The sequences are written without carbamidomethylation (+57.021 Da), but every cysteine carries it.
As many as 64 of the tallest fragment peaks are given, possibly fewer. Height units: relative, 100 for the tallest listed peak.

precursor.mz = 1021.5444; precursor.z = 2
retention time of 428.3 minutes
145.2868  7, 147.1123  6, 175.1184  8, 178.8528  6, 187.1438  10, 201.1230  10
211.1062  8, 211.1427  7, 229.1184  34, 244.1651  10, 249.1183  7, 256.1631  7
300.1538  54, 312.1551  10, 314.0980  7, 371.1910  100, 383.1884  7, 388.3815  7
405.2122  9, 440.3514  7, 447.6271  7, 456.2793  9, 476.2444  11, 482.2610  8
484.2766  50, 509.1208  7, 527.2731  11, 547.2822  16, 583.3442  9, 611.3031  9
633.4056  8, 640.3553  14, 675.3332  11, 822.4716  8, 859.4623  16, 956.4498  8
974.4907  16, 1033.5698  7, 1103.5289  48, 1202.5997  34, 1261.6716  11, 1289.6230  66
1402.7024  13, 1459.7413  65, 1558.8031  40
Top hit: DLAAIVGLSVEDAIQAATER
Match confidence: 99%
PTMs: none; Calculated mass: 2041.0691 Da; Precursor mass error: +2.5 ppm; From protein: CSN8/PSMD8/EIF3K domain-containing protein (TRIADDRAFT_63749, B3RRY7); Location: 84-103; Neutral mass: 2041.074 Da
Annotation: 175.1184 = y(1) | 201.1230 = a(2) | 211.1062 = b(2)-H2O | 229.1184 = b(2) | 256.1631 = internal-LAA | 300.1538 = b(3) | 371.1910 = b(4) | 405.2122 = y(3) | 456.2793 = a(5) | 476.2444 = y(4) | 484.2766 = b(5) | 547.2822 = y(5) | 583.3442 = b(6) | 640.3553 = b(7) | 675.3332 = y(6) | 822.4716 = b(9)-H2O | 859.4623 = y(8) | 974.4907 = y(9) | 1103.5289 = y(10) | 1202.5997 = y(11) | 1289.6230 = y(12) | 1402.7024 = y(13) | 1459.7413 = y(14) | 1558.8031 = y(15)

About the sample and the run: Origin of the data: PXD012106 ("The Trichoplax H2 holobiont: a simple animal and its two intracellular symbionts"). Sampled organism(s): Trichoplax sp. H2. Sample details: material: whole animals. Proteins were digested with trypsin. The spectra come from Q Exactive, and fragmentation was by HCD.